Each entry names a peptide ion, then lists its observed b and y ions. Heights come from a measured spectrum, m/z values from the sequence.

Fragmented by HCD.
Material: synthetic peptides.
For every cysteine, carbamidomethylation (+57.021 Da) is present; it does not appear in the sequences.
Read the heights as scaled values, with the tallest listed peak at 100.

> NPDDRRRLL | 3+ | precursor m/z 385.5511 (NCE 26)
132.102 2 y_1
212.103 4 b_2
327.130 5 b_3
357.248 100 y_5++
401.287 1 y_3
414.762 17 y_6++
442.157 20 b_4
472.275 9 y_7++
520.802 15 y_8++

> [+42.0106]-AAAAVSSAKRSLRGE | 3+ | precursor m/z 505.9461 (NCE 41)
148.060 1 y_1
185.092 80 b_2
205.082 2 y_2
256.129 42 b_3
327.166 10 b_4
359.204 1 y_6++
361.183 3 y_3
423.251 3 y_7++
426.235 1 b_5
458.770 3 y_8++
474.267 2 y_4
502.286 13 y_9++
545.802 68 y_10++
561.299 12 y_5
578.328 1 b_12++
595.336 75 y_11++
630.855 100 y_12++
666.373 54 y_13++
701.892 21 y_14++
1090.596 1 y_10

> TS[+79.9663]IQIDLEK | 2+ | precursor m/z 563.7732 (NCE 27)
147.113 19 y_1
269.053 10 b_2
276.155 12 y_2
373.208 3 y_6++
389.239 17 y_3
429.750 4 y_7++
504.266 33 y_4
617.350 70 y_5
745.409 100 y_6
858.493 17 y_7
1025.491 3 y_8